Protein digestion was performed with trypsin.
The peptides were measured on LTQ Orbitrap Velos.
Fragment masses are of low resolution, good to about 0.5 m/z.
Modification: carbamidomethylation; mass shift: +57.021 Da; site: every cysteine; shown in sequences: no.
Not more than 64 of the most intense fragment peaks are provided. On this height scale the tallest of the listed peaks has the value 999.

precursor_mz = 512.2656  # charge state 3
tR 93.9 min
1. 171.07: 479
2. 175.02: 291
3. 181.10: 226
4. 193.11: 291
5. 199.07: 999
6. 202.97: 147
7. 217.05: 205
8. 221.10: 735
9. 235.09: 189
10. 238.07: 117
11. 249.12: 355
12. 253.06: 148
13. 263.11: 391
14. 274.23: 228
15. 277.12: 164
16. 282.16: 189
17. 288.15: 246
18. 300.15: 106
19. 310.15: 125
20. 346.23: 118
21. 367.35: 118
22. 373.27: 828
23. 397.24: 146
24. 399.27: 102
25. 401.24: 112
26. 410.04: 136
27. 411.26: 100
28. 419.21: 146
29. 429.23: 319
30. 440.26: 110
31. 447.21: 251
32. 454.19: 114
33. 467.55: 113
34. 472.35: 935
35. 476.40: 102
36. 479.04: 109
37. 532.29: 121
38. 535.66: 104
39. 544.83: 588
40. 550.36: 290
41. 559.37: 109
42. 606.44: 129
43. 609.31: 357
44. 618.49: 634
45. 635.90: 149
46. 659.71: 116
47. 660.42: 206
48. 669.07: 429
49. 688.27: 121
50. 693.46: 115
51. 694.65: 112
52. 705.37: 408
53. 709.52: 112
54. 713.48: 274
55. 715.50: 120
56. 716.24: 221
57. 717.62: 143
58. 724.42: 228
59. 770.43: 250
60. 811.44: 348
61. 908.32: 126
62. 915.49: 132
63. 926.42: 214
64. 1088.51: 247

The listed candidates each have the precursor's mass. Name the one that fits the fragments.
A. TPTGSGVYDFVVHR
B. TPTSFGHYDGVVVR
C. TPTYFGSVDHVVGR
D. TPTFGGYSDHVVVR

D (TPTFGGYSDHVVVR). Matched b and y fragment ions: 7 for A, 10 for B, 6 for C and 17 for D.

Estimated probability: 99%
Peaks accounted for: 175.02: y1 +R | 274.23: y2 +V | 373.27: y3 +V | 472.35: y4 +V | 609.31: y5 +H | 724.42: y6 +D | 811.44: y7 +S | 1088.51: y10 +GGY | 544.83: y10²⁺ | 618.49: y11²⁺ +F | 669.07: y12²⁺ +T | 717.62: y13²⁺ +P | 199.07: b2 +TP | 300.15: b3 +T | 447.21: b4 +F | 926.42: b9 | 532.29: b10²⁺ +H | 181.10: b2-H2O | 282.16: b3-H2O | 429.23: b4-H2O | 171.07: a2 | 419.21: a4 | 397.24: b8-H2O²⁺ or y7-H2O²⁺